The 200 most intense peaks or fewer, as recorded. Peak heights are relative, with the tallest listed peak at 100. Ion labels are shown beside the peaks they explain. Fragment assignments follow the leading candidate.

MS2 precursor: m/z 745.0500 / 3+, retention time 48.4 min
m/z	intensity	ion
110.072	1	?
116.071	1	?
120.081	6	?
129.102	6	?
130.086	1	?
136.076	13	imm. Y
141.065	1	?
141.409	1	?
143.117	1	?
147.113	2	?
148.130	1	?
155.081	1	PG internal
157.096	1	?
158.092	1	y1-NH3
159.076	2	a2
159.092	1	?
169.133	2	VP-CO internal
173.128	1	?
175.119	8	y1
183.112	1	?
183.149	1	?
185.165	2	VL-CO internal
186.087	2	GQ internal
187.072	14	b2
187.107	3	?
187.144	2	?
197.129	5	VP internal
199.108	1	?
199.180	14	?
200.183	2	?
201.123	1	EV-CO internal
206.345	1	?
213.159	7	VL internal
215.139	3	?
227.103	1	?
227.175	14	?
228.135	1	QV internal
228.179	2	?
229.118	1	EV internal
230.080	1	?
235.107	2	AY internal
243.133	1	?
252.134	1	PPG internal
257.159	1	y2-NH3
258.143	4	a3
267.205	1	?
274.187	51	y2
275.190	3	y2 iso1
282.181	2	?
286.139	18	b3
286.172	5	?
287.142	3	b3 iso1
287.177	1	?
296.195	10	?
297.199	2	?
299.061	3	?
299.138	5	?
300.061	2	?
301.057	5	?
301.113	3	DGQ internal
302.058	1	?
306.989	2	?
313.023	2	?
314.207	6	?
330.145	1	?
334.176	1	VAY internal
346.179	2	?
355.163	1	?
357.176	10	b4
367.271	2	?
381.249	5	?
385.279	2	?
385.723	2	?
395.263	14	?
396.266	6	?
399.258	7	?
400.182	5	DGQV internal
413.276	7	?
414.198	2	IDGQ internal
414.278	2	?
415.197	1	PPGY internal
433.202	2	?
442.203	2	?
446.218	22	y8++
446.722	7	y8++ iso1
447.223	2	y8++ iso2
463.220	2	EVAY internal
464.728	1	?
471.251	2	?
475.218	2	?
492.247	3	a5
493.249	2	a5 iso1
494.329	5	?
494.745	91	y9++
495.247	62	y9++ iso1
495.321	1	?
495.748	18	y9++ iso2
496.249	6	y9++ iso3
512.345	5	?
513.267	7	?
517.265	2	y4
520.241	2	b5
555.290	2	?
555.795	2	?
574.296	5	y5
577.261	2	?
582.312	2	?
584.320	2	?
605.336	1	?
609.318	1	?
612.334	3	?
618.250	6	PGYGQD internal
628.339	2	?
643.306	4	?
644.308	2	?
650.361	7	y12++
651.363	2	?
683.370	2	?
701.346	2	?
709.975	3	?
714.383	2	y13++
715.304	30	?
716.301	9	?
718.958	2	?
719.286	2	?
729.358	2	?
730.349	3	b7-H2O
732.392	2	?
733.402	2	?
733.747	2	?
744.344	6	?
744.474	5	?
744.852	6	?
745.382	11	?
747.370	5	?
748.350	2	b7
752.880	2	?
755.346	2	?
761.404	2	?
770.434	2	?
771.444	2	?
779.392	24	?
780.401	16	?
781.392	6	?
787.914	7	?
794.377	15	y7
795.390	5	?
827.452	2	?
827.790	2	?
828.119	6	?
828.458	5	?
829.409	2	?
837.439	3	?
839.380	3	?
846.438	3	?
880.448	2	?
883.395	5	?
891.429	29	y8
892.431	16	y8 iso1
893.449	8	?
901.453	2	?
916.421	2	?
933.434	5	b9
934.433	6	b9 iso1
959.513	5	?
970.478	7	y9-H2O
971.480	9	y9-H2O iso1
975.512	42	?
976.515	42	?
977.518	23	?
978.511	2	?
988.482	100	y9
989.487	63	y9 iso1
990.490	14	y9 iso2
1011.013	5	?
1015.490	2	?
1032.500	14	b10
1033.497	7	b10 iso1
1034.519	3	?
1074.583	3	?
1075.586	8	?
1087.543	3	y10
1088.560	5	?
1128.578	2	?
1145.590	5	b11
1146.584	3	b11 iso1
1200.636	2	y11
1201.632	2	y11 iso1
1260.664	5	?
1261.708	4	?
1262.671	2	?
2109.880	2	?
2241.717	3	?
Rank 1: GEVAYIDGQVLVPPGYGQDVR via the M+1 peak (90%)
Elemental formula: C100H154N26O32
Calculated monoisotopic mass: 2231.1222 Da
Intensity explained: 55%
Source protein: Multifunctional protein CAD (CAD, P27708)
Observed mass: 2232.128 Da (M+1 peak)

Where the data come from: The origin of the sample is Homo sapiens. Proteolytic enzyme: trypsin. MS/MS fragmentation: HCD.